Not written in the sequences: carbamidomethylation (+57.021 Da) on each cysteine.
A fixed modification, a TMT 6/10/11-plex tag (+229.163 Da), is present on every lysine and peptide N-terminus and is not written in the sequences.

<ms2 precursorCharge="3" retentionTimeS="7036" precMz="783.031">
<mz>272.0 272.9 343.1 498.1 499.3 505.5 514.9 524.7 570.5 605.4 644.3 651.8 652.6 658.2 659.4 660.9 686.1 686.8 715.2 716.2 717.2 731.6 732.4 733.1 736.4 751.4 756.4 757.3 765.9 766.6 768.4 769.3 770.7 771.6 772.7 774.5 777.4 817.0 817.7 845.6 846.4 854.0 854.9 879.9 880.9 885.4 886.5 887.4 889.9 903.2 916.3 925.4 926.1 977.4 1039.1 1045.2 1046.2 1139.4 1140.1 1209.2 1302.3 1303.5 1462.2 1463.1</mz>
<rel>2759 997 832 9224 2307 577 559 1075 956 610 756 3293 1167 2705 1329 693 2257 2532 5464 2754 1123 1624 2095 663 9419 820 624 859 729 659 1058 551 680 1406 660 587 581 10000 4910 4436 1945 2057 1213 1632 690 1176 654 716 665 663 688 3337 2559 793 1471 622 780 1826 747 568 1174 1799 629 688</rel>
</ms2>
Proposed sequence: ISTLGDCYYCVAGCPEPR
Estimated confidence: 99%
Modifications: only the fixed ones
Elemental formula: C97[13C]4H156N25[15N]O32S3
Matched intensity: 49%
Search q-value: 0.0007
Order taken from the database: S2-L4, G5-C7, V11-A12, P15-E16, P17-R18
Peak assignments: y2 272.0, b1 343.1, y4 498.1, b4 644.3, b9^2+ 651.8, y5 658.2, y5 iso1 659.4, y11^2+ 686.1, y6 715.2, y6 iso1 716.2, b10^2+ 731.6, y12-H2O^2+ 757.3, b12^2+ 817.0, b13^2+ 845.6, y8 885.4, y8 iso1 886.5, b14-H2O^2+ 916.3, b14^2+ 925.4, y9 1045.2, b8 1139.4

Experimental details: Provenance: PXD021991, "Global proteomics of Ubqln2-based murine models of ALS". Organisms in this study: Homo sapiens and Mus musculus. The proteins were cleaved with trypsin. Tandem mass spectra were obtained by CID. Fragment m/z values are accurate only to about 0.5.